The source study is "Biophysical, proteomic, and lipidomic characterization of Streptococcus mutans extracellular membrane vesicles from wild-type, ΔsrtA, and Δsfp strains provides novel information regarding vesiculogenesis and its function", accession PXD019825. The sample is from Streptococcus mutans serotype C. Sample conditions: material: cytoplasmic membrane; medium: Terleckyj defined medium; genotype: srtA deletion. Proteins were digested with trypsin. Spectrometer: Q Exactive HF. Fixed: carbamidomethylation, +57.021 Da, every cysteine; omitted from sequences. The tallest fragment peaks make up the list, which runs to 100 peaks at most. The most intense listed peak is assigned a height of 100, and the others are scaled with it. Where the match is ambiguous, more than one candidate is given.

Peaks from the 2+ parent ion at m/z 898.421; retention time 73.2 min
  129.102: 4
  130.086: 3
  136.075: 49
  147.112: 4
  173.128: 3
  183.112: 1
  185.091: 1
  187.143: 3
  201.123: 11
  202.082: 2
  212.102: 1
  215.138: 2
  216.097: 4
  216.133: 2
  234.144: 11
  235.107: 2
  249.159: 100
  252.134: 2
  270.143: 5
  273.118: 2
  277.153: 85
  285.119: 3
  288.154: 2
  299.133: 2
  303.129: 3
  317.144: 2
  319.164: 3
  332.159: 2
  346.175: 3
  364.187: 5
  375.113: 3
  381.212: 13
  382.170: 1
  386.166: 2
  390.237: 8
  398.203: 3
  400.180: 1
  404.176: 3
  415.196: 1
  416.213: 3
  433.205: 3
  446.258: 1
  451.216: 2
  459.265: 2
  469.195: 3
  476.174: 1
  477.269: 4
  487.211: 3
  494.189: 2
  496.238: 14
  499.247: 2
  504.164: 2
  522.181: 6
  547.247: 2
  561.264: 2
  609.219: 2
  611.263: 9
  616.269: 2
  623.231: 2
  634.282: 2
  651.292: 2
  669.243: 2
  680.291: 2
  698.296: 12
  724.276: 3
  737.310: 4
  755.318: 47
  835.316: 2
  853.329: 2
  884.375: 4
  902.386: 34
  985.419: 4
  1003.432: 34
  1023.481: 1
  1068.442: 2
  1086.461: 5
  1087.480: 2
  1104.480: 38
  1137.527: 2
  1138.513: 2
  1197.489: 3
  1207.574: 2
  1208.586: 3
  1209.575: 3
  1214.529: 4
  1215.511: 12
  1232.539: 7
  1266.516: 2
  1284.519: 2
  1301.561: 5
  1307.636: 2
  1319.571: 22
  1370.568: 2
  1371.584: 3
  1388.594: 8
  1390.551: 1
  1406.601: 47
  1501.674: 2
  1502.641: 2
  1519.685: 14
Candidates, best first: {"LYISSQTTFGSDDFSK": "almost certain, 99%"}
Modified residues: none
Formula: C80H118N18O29
Explained intensity: 86%
Bonds covered: 14 of 15
Measured neutral mass: 1794.827 Da
Order taken from the database: L1-Y2
Labelled peaks: 129.102 (y1-H2O), 130.086 (y1-NH3), 136.075 (Y immonium), 147.112 (y1), 173.128 (internal IS-CO), 183.112 (internal IS-H2O), 201.123 (internal IS), 216.097 (internal SQ), 216.133 (y2-H2O), 234.144 (y2), 235.107 (internal FS), 249.159 (a2), 270.143 (internal ISS-H2O), 277.153 (b2), 285.119 (internal SSQ-H2O), 288.154 (internal ISS), 299.133 (internal SQT-H2O), 303.129 (internal SSQ), 317.144 (internal SQT), 364.187 (y3-NH3), 375.113 (internal GSDD), 381.212 (y3), 390.237 (b3), 404.176 (internal SSQT), 416.213 (internal ISSQ), 451.216 (internal YISS), 477.269 (b4), 496.238 (y4), 611.263 (y5), 680.291 (y6-H2O), 698.296 (y6), 737.310 (y7-H2O), 755.318 (y7), 884.375 (y8-H2O), 902.386 (y8), 985.419 (y9-H2O), 1003.432 (y9), 1086.461 (y10-H2O), 1104.480 (y10), 1214.529 (y11-H2O), 1215.511 (y11-NH3), 1232.539 (y11), 1301.561 (y12-H2O), 1319.571 (y12), 1388.594 (y13-H2O), 1406.601 (y13), 1501.674 (y14-H2O), 1519.685 (y14)